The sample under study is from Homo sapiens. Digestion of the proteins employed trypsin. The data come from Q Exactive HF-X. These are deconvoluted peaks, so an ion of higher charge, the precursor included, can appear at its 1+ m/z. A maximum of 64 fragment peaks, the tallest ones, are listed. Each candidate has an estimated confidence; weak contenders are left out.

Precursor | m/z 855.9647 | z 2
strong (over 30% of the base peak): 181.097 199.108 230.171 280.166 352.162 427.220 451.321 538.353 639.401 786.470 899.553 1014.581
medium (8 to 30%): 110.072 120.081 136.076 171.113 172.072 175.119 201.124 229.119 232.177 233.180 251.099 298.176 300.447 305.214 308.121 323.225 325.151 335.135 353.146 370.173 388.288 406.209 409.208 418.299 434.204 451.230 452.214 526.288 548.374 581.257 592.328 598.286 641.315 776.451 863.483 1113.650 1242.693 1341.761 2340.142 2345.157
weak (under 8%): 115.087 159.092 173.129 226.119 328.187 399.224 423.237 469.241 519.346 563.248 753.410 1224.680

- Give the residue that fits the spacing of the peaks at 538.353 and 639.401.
  gap=101.048; residue=threonine (T); residue mass=101.048

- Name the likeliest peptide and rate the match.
  GNPTVEVDLFTSK(+304.21) (prob. 99%)

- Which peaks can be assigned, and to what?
  120.08 Imm-F | 171.11 PT-CO internal | 172.07 b2 | 173.13 TV-CO internal | 181.10 PT-H2O internal | 199.11 PT internal | 201.12 TV internal | 229.12 VE internal | 280.17 PTV-H2O internal | 298.18 PTV internal | 305.21 whole tag | 328.19 VEV internal | 352.16 b4-H2O | 353.15 b4-NH3 | 370.17 b4 | 427.22 PTVE internal | 451.23 b5-H2O | 451.32 y1 | 452.21 b5-NH3 | 469.24 b5 | 526.29 PTVEV internal | 538.35 y2 | 581.26 b6-NH3 | 598.29 b6 | 639.40 y3 | 641.32 PTVEVD internal | 786.47 y4 | 899.55 y5 | 1014.58 y6 | 1113.65 y7 | 1224.68 y8-H2O | 1242.69 y8 | 1341.76 y9